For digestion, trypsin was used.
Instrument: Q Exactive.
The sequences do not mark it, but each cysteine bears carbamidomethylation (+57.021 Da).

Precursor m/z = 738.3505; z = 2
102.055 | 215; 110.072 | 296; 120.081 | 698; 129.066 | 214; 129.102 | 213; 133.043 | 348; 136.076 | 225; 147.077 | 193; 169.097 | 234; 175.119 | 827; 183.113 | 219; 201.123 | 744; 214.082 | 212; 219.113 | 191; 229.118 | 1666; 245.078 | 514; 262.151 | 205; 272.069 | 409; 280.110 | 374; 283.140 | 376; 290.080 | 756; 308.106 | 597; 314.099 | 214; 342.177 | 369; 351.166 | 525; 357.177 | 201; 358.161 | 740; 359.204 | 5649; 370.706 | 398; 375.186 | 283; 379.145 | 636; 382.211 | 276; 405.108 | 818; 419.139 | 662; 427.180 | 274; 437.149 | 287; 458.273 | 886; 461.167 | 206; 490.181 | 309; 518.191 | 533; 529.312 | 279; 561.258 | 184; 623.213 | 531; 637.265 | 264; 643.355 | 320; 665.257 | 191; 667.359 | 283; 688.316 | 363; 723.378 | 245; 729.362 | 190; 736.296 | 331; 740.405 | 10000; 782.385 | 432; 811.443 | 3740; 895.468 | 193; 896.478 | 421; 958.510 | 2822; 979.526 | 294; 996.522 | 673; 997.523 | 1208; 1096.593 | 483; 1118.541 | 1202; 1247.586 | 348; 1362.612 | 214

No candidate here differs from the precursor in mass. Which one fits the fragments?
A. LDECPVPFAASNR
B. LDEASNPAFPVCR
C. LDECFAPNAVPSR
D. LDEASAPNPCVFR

It is C, LDECFAPNAVPSR.

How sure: 99%
Interpreted peaks: y1 +R at 175.119; y2 +S at 262.151; y3 +P at 359.204; y4 +V at 458.273; y5 +A at 529.312; y6 +N at 643.355; y7 +P at 740.405; y7++ at 370.706; y8 +A at 811.443; y9 +F at 958.510; y10 +C at 1118.541; y11 +E at 1247.586; y12 +D at 1362.612; b2 +LD at 229.118; b3 +E at 358.161; b4 +C at 518.191; b5 +F at 665.257; b6 +A at 736.296; y3-NH3 at 342.177; y7-NH3 at 723.378; a2 at 201.123; a5 at 637.265; internal-AP at 169.097; internal-FA at 219.113; internal-DE at 245.078; internal-EC-H2O at 272.069; internal-CF-CO at 280.110; internal-APN at 283.140; internal-EC at 290.080; internal-CF at 308.106; internal-CFA at 379.145; internal-PNAV at 382.211; internal-DEC at 405.108; internal-ECF-H2O at 419.139; internal-ECF at 437.149; imm E at 102.055; imm F at 120.081; imm C(cam) at 133.043